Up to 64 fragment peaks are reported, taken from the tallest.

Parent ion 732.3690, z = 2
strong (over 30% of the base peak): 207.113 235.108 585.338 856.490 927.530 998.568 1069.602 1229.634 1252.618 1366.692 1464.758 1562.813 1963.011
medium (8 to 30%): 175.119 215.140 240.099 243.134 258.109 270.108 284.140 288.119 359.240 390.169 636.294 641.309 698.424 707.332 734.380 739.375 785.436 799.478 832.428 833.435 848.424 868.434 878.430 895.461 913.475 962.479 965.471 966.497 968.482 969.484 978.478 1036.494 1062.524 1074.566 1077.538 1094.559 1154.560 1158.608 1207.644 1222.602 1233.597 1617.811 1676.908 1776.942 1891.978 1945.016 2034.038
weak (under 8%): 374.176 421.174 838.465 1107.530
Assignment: LEM(+15.99)LEEAVQVMR
Estimated probability: 0.85
Modified residues: oxidation on M3 | Explained intensity: 8% | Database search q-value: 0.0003 | Source protein: F420-dependent glucose-6-phosphate dehydrogenase (fgd4, A0ABY3YWL5) | Organism: Streptomyces rimosus | Neutral mass: 1462.723 Da | Residues whose order the peaks leave open: L1-E2, L4-E5, E6-M11
Fragment annotation:
y1: 175.12
a2: 215.14
b2: 243.13
b3: 390.17
y7: 832.43
y9: 1074.57

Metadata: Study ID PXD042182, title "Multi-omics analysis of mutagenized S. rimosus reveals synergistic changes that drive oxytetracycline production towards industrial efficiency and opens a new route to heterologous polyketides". The origin of the sample is Streptomyces rimosus subsp. rimosus. The sample: material: cells. The sample was digested using trypsin. Data were collected on Q Exactive HF. The software merged each recognised isotope cluster into one peak at charge 1.